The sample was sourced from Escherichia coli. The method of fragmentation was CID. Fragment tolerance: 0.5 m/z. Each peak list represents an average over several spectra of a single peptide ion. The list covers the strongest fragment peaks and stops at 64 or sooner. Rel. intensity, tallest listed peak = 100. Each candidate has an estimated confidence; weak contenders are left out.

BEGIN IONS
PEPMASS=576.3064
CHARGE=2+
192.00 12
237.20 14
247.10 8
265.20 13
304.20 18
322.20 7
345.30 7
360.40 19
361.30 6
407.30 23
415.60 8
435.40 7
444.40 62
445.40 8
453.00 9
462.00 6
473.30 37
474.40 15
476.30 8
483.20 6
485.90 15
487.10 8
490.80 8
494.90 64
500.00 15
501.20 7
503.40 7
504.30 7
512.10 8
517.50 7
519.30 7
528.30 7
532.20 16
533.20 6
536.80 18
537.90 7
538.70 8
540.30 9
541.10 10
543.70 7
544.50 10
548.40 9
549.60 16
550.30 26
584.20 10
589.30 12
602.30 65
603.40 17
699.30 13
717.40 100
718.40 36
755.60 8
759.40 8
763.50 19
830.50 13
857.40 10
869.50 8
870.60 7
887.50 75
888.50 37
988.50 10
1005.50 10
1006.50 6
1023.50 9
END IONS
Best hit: YTGIDEIGRK
Match probability: 99%
PTMs: none
Chemical formula: C50H82N14O17
Matched intensity: 66%
Order not shown by the fragments: G8-R9
Marked peaks:
237.20: a2
247.10: b2-H2O
265.20: b2
304.20: b3-H2O
322.20: b3
360.40: y3
361.30: y3 iso1
444.40: y8(2+)
473.30: y4
474.40: y4 iso1
485.90: y9-H2O(2+)
494.90: y9(2+)
532.20: b5-H2O
533.20: b5-H2O iso1
550.30: b5
602.30: y5
603.40: y5 iso1
717.40: y6
718.40: y6 iso1
830.50: y7
869.50: y8-H2O
887.50: y8
888.50: y8 iso1
988.50: y9 or b9-NH3
1005.50: b9
1006.50: b9 iso1